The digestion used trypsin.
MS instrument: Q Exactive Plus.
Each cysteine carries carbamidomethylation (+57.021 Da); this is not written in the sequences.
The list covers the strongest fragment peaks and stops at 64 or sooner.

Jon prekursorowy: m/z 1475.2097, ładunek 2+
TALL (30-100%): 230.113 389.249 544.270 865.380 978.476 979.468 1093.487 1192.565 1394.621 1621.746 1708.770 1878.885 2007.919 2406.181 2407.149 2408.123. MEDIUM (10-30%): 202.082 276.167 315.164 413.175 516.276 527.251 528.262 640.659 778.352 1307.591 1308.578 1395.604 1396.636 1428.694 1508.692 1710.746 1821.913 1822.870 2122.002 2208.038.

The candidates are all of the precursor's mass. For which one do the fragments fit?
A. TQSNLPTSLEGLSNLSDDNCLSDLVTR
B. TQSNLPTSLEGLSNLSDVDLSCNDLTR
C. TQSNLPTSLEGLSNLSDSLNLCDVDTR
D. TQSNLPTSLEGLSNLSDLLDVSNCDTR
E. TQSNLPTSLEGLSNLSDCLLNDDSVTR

B. Matching b and y ions: 12 for A, 17 for B, 12 for C, 12 for D and 12 for E.

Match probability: 0.99
Fragment assignments:
865.380: y7
1394.621: y12
1708.770: y15
1878.885: y17
2406.181: y22
1093.487: y9
978.476: y8
544.270: b5
1192.565: y10
2007.919: y18
230.113: b2
1621.746: y14
389.249: y3
778.352: y6
516.276: a5
315.164: int. SNL
528.262: int. PTSLE
413.175: b4-H2O
2208.038: y20
276.167: y2
202.082: int. SN
1307.591: y11
527.251: b5-NH3